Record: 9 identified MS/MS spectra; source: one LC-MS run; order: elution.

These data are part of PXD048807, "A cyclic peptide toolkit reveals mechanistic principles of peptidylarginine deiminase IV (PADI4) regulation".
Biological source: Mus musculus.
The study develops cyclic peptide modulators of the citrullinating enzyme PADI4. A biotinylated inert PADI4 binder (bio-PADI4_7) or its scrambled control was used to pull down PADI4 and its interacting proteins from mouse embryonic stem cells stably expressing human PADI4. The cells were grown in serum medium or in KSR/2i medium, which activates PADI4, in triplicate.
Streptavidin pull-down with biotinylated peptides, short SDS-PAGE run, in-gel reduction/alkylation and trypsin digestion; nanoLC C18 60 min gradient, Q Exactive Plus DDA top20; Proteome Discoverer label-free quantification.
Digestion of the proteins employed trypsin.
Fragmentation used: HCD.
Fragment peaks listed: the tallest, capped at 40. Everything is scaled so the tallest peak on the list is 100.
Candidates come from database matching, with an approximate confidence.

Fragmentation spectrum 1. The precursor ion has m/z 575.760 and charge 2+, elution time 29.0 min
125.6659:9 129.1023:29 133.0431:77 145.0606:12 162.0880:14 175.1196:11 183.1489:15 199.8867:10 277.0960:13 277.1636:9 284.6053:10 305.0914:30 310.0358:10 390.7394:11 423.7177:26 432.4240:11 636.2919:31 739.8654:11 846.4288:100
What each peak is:
175.1196 → y1+
636.2919 → y6+
846.4288 → y8+
423.7177 → y8++
145.0606 → b2+
305.0914 → b3+
277.0960 → a3+
133.0431 → imm C(cam)
Sequence: SGC(+57.02)PLSAESSR, 0.90
Elemental formula: C44H75N15O19S
Matched intensity: 68%
Bond coverage: 4 of 10

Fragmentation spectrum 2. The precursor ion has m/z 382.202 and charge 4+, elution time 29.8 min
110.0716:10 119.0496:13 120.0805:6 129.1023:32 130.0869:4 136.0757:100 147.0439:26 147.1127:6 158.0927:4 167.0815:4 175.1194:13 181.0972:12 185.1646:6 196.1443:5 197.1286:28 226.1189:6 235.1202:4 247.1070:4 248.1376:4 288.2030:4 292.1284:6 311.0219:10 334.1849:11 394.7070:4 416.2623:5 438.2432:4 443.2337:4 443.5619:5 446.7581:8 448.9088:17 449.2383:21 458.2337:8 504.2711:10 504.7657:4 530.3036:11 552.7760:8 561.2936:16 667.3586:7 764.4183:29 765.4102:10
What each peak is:
175.1194 → y1+
288.2030 → y2+
416.2623 → y3+
530.3036 → y4+
667.3586 → y5+
334.1849 → y5++
764.4183 → y6+
446.7581 → y7++
504.2711 → y8++
561.2936 → y9++
292.1284 → b2+
158.0927 → y1-NH3+
438.2432 → y7-NH3++
552.7760 → y9-NH3++
235.1202 → internal-PH
110.0716 → imm H
136.0757 → imm Y
Sequence: YQINDKPHNQIR, 0.99
Elemental formula: C66H104N22O20
Matched intensity: 51%
Bond coverage: 10 of 11

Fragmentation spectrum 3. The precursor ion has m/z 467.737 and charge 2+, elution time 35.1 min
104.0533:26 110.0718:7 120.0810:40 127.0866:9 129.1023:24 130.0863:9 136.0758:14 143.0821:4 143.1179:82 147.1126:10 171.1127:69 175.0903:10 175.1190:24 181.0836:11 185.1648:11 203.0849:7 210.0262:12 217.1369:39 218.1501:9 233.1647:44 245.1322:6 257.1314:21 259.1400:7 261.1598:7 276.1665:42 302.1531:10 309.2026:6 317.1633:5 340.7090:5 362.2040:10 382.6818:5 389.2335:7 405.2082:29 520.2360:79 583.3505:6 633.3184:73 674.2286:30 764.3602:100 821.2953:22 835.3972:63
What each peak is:
175.1190 → y1+
276.1665 → y2+
405.2082 → y3+
520.2360 → y4+
633.3184 → y5+
317.1633 → y5++
764.3602 → y6+
382.6818 → y6++
835.3972 → y7+
171.1127 → b2+
302.1531 → b3+
259.1400 → y2-NH3+
143.1179 → a2+
175.0903 → internal-AM-CO
203.0849 → internal-AM
217.1369 → internal-MI-CO
245.1322 → internal-MI
104.0533 → imm M
Sequence: VAMIDETR, 0.99
Elemental formula: C38H67N11O14S
Matched intensity: 68%
Bond coverage: 7 of 7

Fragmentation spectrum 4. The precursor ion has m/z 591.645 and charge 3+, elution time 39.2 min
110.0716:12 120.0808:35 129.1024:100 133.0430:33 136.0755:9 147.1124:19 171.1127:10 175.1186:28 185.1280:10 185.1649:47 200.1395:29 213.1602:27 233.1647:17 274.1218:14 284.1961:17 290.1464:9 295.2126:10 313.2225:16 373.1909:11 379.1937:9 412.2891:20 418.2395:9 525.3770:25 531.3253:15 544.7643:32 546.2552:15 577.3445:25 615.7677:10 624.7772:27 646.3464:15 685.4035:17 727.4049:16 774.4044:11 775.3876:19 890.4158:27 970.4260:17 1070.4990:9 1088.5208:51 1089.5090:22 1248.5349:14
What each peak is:
175.1186 → y1+
290.1464 → y2+
418.2395 → y3+
531.3253 → y4+
646.3464 → y5+
775.3876 → y6+
890.4158 → y7+
1088.5208 → y9+
544.7643 → y9++
1248.5349 → y10+
624.7772 → y10++
200.1395 → b2+
313.2225 → b3+
412.2891 → b4+
525.3770 → b5+
685.4035 → b6+
379.1937 → y6-H2O++
1070.4990 → y9-H2O+
615.7677 → y10-H2O++
295.2126 → b3-H2O+
185.1280 → internal-AI
185.1649 → internal-IV-CO
213.1602 → internal-IV
274.1218 → internal-IC(+57.02)
284.1961 → internal-AIV
373.1909 → internal-VIC(+57.02)
133.0430 → imm C(cam)
Sequence: KAIVIC(+57.02)PTDEDLKDR, 0.99
Elemental formula: C75H129N21O26S
Matched intensity: 64%
Bond coverage: 12 of 14

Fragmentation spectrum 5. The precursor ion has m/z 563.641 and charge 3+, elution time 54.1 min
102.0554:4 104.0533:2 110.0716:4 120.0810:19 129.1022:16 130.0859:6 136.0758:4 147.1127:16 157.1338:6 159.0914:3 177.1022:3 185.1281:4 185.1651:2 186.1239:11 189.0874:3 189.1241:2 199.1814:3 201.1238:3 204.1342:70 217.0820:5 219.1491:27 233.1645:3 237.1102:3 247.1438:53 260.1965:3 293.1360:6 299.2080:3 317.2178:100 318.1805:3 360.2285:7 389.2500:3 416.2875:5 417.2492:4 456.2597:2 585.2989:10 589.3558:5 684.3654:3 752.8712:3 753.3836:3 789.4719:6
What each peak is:
147.1127 → y1+
589.3558 → y5+
789.4719 → y7+
456.2597 → b4+
585.2989 → b5+
684.3654 → b6+
129.1022 → y1-H2O+
130.0859 → y1-NH3+
753.3836 → b7-H2O+
102.0554 → imm E
Sequence: REGLEVSESLLSLEK, 0.90
Elemental formula: C72H125N19O27
Matched intensity: 16%
Bond coverage: 6 of 14

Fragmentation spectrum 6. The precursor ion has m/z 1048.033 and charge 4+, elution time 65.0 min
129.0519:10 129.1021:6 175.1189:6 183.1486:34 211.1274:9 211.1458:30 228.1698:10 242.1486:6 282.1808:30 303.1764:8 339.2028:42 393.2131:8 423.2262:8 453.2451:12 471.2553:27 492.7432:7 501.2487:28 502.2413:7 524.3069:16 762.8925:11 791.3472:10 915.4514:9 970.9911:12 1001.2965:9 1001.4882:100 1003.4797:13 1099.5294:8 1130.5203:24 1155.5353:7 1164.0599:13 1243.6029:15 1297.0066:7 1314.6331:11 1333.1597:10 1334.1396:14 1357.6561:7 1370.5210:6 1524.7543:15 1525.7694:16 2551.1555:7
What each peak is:
175.1189 → y1+
303.1764 → y2+
791.3472 → y6+
1001.4882 → y8+
501.2487 → y8++
1130.5203 → y9+
1243.6029 → y10+
1314.6331 → y11+
1524.7543 → y13+
762.8925 → y13++
471.2553 → b4+
970.9911 → b17++
1099.5294 → b19++
1164.0599 → b20++
1333.1597 → b23++
453.2451 → b4-H2O+
1155.5353 → b20-NH3++
228.1698 → internal-KV
242.1486 → internal-LQ
282.1808 → internal-PLA
339.2028 → internal-PLQ
524.3069 → internal-PLALE
1525.7694 → y13+ M+1
Sequence: ENKVPEELQDKEFAAVLQEEPLQPLALEPLTEEEQR, 0.90
Elemental formula: C184H294N46O65
Matched intensity: 70%
Bond coverage: 12 of 35

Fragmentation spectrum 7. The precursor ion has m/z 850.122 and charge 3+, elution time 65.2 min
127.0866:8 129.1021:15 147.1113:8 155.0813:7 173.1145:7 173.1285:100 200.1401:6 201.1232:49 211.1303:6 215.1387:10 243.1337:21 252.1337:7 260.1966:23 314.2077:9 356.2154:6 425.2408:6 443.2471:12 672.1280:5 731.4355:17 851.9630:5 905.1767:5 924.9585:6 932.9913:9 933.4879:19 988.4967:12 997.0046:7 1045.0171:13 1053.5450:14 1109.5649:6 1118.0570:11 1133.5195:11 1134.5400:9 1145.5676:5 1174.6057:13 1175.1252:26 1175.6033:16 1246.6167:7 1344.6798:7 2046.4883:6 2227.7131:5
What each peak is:
147.1113 → y1+
260.1966 → y2+
731.4355 → y6+
1133.5195 → y10+
1246.6167 → y11+
932.9913 → y16++
997.0046 → y17++
1053.5450 → y18++
1118.0570 → y19++
1174.6057 → y20++
201.1232 → b2+
314.2077 → b3+
443.2471 → b4+
851.9630 → b15++
129.1021 → y1-H2O+
988.4967 → y17-NH3++
1045.0171 → y18-NH3++
1109.5649 → y19-NH3++
425.2408 → b4-H2O+
173.1285 → a2+
215.1387 → internal-LE-CO
243.1337 → internal-LE
356.2154 → internal-LEL
933.4879 → y16++ M+1
Sequence: TVLELQYVLDKLGDDDVRTDLK, 0.90
Elemental formula: C112H186N28O39
Matched intensity: 75%
Bond coverage: 11 of 21

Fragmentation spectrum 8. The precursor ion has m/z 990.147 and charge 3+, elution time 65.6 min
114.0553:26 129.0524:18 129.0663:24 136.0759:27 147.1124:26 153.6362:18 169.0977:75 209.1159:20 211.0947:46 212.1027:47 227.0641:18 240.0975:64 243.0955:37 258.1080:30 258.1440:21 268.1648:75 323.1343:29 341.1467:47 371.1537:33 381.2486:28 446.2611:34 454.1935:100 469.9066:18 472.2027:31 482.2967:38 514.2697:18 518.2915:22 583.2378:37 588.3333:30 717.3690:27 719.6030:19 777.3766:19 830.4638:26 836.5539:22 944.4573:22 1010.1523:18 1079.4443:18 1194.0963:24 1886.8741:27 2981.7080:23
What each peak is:
147.1124 → y1+
446.2611 → y4+
588.3333 → y6+
717.3690 → y7+
830.4638 → y8+
1886.8741 → y17+
114.0553 → b1+
243.0955 → b2+
371.1537 → b3+
472.2027 → b4+
258.1440 → y2-H2O+
454.1935 → b4-H2O+
583.2378 → b5-H2O+
268.1648 → internal-PAV
381.2486 → internal-PAVI
482.2967 → internal-PAVIT
Sequence: (+42.01)-AEQTEPAVITPAMLEEEEQLEAAGLEK, 0.90
Elemental formula: C127H206N30O49S
Matched intensity: 47%
Bond coverage: 10 of 26

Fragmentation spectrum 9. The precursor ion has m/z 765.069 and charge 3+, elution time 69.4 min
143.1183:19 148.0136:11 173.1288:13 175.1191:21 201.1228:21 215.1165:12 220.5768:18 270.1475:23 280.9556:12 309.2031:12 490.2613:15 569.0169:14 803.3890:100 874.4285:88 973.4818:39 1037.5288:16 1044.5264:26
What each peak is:
175.1191 → y1+
803.3890 → y7+
874.4285 → y8+
973.4818 → y9+
1044.5264 → y10+
201.1228 → b2+
1037.5288 → b10+
270.1475 → b3-H2O+
173.1288 → a2+
Sequence: ISSVTFLSDSVLAVAGDEEVVR, 0.90
Elemental formula: C100H165N25O36
Matched intensity: 75%
Bond coverage: 7 of 21